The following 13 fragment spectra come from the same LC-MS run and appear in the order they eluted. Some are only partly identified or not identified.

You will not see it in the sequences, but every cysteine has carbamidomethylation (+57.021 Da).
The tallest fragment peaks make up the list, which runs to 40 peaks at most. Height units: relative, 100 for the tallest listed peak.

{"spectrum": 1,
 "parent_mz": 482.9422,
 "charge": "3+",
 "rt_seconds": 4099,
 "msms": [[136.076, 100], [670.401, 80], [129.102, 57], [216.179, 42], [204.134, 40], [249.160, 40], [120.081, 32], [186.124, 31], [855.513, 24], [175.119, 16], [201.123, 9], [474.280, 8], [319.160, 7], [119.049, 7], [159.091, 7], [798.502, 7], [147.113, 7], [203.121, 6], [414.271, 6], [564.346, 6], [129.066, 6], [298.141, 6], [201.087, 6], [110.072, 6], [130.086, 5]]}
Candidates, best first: unidentified

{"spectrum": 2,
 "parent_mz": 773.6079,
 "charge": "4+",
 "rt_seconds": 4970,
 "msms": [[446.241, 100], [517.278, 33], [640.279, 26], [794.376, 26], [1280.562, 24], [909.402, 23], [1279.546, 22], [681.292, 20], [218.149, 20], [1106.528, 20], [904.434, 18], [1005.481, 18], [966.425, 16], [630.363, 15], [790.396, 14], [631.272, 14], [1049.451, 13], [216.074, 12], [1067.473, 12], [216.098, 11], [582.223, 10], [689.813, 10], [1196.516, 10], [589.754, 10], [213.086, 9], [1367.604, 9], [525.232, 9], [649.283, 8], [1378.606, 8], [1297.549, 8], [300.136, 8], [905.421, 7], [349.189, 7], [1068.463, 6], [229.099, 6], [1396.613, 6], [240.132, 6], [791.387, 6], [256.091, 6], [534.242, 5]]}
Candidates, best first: unassigned

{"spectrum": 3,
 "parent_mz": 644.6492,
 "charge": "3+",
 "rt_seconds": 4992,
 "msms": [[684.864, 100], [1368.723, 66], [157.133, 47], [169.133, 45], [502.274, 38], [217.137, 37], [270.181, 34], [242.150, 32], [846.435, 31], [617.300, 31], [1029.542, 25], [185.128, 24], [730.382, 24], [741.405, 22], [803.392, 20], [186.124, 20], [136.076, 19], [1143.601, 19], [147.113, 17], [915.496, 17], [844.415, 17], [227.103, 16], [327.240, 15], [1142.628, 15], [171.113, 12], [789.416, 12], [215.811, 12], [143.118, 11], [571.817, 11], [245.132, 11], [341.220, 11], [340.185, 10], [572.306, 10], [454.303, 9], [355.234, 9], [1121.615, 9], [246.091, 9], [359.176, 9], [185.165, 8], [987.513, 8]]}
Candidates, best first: no peptide assigned

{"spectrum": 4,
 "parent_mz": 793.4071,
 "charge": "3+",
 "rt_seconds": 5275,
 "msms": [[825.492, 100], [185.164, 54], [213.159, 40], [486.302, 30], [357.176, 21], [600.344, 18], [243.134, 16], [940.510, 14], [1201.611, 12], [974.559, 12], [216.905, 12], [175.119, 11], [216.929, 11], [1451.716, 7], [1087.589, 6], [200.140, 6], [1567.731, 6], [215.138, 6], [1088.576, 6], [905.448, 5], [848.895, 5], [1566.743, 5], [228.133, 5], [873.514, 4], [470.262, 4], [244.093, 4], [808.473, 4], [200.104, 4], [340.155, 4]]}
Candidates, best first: no reliable match

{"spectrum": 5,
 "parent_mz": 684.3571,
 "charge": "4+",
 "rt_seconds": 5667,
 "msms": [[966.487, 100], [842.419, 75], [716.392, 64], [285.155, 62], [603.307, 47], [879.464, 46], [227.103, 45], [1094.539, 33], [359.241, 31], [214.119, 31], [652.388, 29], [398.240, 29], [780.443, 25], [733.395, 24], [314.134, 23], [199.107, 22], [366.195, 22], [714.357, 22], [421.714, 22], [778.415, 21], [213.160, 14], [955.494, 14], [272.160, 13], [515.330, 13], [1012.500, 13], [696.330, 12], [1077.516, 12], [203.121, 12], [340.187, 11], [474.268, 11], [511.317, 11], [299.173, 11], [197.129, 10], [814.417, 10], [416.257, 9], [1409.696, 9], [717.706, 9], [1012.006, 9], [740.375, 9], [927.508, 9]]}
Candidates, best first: no peptide assigned

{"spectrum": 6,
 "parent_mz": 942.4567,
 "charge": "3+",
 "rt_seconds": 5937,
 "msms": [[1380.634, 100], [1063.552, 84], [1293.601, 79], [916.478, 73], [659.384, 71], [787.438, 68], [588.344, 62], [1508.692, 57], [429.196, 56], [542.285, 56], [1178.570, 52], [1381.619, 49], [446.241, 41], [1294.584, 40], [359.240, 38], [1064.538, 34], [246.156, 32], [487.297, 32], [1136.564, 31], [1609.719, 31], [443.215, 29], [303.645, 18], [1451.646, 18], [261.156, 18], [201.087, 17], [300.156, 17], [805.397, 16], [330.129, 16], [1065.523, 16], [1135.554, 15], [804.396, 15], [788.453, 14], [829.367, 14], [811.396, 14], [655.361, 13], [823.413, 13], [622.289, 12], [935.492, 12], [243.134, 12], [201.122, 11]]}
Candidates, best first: unassigned

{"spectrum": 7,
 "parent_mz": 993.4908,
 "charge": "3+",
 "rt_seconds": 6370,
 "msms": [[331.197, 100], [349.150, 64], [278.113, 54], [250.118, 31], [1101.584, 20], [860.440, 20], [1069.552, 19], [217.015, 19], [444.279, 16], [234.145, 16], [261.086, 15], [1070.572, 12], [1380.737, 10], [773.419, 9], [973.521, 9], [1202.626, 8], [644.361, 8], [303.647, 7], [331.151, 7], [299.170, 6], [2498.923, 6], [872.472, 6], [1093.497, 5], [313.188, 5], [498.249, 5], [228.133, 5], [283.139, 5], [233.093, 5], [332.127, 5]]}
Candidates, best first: none found

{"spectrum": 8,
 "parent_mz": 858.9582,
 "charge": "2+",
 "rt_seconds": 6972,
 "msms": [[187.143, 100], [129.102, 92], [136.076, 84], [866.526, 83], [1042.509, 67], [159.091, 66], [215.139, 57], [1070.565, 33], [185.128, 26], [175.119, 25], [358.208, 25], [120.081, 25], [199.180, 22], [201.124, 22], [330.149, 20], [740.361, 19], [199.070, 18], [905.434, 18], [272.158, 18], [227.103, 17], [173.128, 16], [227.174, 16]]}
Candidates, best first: unassigned

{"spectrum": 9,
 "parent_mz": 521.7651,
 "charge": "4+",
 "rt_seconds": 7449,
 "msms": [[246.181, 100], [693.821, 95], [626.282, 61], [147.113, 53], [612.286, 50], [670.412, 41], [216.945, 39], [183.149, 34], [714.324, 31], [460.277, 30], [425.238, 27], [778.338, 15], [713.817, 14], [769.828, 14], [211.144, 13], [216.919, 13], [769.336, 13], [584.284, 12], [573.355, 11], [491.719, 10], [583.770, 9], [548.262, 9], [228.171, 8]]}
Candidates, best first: unidentified

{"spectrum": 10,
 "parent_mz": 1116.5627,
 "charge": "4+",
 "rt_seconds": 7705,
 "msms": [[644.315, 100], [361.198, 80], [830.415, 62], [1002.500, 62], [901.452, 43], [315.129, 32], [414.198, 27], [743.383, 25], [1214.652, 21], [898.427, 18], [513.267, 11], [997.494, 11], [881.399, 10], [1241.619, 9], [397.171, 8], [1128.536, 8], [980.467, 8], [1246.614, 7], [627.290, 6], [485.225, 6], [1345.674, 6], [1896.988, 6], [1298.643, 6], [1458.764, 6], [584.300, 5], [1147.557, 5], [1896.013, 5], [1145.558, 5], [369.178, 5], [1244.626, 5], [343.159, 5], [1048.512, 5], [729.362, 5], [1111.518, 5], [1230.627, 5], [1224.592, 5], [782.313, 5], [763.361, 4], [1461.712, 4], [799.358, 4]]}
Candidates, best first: no reliable match

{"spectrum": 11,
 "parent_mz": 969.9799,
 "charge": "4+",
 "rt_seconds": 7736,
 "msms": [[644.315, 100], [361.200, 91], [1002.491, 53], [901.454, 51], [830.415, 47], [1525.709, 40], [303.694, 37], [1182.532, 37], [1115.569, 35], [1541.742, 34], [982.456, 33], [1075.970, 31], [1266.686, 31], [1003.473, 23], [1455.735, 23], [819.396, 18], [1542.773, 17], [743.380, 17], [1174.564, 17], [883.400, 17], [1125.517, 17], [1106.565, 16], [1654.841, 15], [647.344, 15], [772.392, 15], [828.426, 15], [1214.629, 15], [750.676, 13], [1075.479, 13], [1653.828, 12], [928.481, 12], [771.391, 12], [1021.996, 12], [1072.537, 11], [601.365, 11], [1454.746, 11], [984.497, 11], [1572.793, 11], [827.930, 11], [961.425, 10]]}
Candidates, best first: unknown

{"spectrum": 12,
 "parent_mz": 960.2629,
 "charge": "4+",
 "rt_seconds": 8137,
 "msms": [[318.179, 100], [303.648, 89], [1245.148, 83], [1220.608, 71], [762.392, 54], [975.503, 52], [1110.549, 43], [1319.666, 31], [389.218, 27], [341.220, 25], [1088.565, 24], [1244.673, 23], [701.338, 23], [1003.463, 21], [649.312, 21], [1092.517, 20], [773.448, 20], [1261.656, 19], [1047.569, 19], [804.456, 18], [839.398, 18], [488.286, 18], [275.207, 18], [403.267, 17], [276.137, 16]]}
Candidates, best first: unassigned

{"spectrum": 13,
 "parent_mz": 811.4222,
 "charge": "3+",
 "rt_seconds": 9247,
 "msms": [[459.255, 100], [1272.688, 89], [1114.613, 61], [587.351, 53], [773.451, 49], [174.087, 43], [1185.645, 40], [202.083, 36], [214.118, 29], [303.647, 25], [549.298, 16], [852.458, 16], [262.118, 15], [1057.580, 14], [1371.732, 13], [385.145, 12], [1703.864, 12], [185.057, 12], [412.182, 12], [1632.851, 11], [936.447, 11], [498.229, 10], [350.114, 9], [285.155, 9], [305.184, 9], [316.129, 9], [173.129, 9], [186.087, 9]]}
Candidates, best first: unidentified

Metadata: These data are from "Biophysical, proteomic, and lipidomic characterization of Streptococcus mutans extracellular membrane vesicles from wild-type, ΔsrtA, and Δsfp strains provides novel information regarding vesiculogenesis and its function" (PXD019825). Sample from Streptococcus mutans serotype C. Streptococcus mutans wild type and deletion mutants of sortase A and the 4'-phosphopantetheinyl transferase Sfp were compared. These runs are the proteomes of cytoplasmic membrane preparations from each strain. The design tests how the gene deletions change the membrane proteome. Recorded for this sample: material: cytoplasmic membrane; medium: Terleckyj defined medium; genotype: srtA deletion. Proteins were proteolysed with trypsin. Acquired on Q Exactive HF.